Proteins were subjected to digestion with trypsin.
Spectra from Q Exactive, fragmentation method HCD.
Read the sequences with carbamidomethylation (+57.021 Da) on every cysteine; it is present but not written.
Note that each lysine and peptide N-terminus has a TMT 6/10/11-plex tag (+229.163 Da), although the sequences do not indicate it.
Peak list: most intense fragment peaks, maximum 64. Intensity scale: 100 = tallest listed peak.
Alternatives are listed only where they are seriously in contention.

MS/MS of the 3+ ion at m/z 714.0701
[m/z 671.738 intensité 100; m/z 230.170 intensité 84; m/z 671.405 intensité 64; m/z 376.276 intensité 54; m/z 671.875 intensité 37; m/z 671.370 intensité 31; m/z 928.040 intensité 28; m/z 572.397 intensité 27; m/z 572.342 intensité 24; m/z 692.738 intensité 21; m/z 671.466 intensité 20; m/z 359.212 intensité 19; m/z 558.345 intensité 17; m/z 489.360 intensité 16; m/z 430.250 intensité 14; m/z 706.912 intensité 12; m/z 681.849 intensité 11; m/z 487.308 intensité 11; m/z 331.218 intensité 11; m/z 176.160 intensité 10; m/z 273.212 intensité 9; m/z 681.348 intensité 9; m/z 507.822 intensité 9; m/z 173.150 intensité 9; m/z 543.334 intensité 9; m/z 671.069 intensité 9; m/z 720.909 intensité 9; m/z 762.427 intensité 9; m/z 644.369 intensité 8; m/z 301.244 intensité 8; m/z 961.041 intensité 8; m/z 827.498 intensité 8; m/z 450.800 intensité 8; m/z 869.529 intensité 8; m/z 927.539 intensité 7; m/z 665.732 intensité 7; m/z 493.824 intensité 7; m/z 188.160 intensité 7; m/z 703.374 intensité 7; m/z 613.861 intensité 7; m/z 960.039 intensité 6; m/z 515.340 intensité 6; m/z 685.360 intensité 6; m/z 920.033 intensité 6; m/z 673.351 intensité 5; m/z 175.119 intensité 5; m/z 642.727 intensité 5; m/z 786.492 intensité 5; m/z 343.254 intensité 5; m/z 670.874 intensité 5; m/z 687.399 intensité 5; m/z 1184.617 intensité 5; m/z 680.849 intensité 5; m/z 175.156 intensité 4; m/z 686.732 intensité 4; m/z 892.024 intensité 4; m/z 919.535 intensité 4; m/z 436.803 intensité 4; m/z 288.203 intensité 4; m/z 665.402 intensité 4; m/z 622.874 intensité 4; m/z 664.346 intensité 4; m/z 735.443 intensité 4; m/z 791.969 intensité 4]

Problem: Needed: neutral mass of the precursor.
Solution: 2139.188 Da, calculated as (m/z − 1.00728) × 3.

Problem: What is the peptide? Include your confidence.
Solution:
#1 EALKNEM[Oxidation]DVM[Oxidation]IK, firm

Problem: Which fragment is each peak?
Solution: 230.170 = intact tag, 331.218 = a1, 359.212 = b1, 376.276 = y1, 430.250 = b2, 450.800 = b4^2, 489.360 = y2, 507.822 = b5^2, 515.340 = a3, 543.334 = b3, 572.342 = b6^2, 572.397 = y3-64, 671.466 = y4-64, 692.738 = p-64^3, 703.374 = b8^2, 786.492 = y5-64

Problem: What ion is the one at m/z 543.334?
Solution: Ion b3 is the peak at m/z 543.334: the first 3 residues (EAL), charge 1+.